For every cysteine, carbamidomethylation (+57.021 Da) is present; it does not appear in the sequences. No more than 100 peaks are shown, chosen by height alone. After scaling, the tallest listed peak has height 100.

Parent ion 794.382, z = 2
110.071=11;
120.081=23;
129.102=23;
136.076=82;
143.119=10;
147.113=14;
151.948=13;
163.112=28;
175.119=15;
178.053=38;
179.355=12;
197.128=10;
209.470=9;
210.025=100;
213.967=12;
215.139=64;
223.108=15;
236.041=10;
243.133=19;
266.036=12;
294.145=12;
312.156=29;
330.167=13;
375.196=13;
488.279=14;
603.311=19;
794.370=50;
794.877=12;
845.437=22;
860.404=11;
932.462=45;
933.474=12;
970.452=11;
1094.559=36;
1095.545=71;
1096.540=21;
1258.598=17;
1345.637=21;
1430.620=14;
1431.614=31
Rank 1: ELSYYSLEDLNNK, 0.99
Modified residues: none | Molecular formula: C70H106N16O26 | Bond coverage: 9 of 12 | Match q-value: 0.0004 | Precursor neutral mass: 1586.749 Da | Residues the ladder does not order: E1-L2, L7-E8
Assignments: 147.113 = y1; 375.196 = y3; 488.279 = y4; 603.311 = y5; 845.437 = y7; 932.462 = y8; 1095.545 = y9; 1258.598 = y10; 1345.637 = y11; 243.133 = b2; 330.167 = b3; 129.102 = y1-H2O; 312.156 = b3-H2O; 215.139 = a2; 136.076 = imm. Y; 1096.540 = y9 iso1

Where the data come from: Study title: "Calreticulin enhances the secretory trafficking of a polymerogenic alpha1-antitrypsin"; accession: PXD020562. The material is from Homo sapiens. Recorded for this sample: strain: Huh7.5; material: hepatoma cells; treatment: transfected with eYFP-ATZ; extract: GFP-Trap pull-down of eYFP-ATZ. The protein sample was treated with trypsin for digestion. Which fragmentation method? HCD.